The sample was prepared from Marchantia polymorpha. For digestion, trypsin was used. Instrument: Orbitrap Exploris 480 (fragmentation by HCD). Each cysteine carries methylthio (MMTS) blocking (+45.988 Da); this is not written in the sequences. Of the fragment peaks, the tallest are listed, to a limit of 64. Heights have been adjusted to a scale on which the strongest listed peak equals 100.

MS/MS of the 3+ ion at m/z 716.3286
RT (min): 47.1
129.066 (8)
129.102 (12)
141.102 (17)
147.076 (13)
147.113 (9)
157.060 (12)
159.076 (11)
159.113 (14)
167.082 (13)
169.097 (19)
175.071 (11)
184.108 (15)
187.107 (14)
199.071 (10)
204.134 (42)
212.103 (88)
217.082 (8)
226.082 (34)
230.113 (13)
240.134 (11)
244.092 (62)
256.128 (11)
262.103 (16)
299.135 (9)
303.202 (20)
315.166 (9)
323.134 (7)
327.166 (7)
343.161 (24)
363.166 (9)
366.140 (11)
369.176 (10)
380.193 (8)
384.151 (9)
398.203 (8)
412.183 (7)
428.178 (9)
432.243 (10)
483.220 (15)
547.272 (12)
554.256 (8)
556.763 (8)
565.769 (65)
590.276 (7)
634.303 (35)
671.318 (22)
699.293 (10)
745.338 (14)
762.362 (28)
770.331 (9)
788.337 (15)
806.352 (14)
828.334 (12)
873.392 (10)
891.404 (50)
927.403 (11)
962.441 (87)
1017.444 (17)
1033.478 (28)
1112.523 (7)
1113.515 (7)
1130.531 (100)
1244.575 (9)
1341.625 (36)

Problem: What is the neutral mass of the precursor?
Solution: The m/z less the proton mass (1.00728), all multiplied by 3, is 2145.964 Da.

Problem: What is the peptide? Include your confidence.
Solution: SSSVSAASEPNPAAEQSDEVGK 0.99

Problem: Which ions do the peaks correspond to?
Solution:
| m/z | ion |
|---|---|
| 1130.531 | y11 |
| 212.103 | internal-PN |
| 962.441 | y9 |
| 565.769 | y11(2+) |
| 244.092 | b3-H2O |
| 891.404 | y8 |
| 204.134 | y2 |
| 1341.625 | y13 |
| 634.303 | y6 |
| 1033.478 | y10 |
| 762.362 | y7 |
| 343.161 | b4-H2O |
| 671.318 | y13(2+) |
| 303.202 | y3 |
| 169.097 | internal-PA |
| 141.102 | internal-PA-CO |
| 1017.444 | b11 |
| 262.103 | b3 |
| 184.108 | internal-PN-CO |
| 788.337 | b9-H2O |
| 745.338 | y7-NH3 |
| 187.107 | y2-NH3 |
| 806.352 | b9 |
| 230.113 | internal-SAA |
| 147.076 | a2 |
| 157.060 | b2-H2O |
| 547.272 | y5 |
| 129.102 | y1-H2O |
| 175.071 | b2 |
| 159.076 | internal-SA |
| 240.134 | internal-PAA |
| 432.243 | y4 |
| 199.071 | internal-SE-H2O |
| 873.392 | y8-H2O |
| 369.176 | internal-PAAE |
| 428.178 | internal-SEPN |
| 1244.575 | y12 |
| 147.113 | y1 |
| 380.193 | internal-PNPA |
| 217.082 | internal-SE |
| 556.763 | y11-H2O(2+) |
| 590.276 | b7 |
| 1112.523 | y11-H2O |

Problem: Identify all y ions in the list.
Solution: y1, y2, y3, y4, y5, y6, y7, y8, y9, y10, y11, y12 and y13.

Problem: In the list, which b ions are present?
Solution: b2, b3, b7, b9 and b11.